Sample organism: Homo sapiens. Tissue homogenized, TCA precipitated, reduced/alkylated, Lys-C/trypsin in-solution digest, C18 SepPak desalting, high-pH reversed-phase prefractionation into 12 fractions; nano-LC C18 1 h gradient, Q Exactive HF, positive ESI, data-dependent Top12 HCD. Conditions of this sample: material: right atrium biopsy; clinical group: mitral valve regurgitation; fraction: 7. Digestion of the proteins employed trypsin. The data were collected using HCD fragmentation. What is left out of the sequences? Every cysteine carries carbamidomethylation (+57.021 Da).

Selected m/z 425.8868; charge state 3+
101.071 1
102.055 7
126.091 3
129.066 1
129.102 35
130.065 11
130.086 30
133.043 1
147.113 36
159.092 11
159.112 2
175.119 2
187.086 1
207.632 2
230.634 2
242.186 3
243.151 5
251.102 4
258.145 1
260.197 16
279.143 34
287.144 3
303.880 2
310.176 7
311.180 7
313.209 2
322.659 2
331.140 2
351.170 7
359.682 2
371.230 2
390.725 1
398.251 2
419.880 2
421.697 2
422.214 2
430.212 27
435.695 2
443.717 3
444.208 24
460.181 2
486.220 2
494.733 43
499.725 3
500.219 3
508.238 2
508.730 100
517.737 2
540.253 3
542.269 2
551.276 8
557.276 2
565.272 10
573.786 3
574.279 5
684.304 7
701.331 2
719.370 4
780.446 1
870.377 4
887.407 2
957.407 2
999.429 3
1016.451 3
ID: RREDSGWELK
Estimated confidence: secure, 99%
Modifications: none; Theoretical neutral mass: 1274.6367 Da; Error: +1.4 ppm; Intensity explained: 68%; Bond coverage: 7 of 9; Source protein: Thiamine-triphosphatase (THTPA, Q9BU02); Protein positions: 56-65; Organism: Homo sapiens; Neutral mass: 1274.639 Da; Residues whose order the peaks leave open: E3-D4
Fragment ions:
ion	m/z
E immonium	102.055
y1-18	129.102
y1-17	130.086
y1	147.113
W immonium	159.092
y2-18	242.186
y2	260.197
b4^2+	279.143
b2	313.209
b5^2+	322.659
int SGW	331.140
b6^2+	351.170
y3-18	371.230
precursor-18^3+	419.880
b7-17^2+	435.695
b7^2+	444.208
int SGWE	460.181
b8-18^2+	499.725
b8-17^2+	500.219
b8^2+	508.730
b4-17	540.253
b4	557.276
b9^2+	565.272
b6-17	684.304
b6	701.331
y6	719.370
b7-17	870.377
b7	887.407
b8-17	999.429
b8	1016.451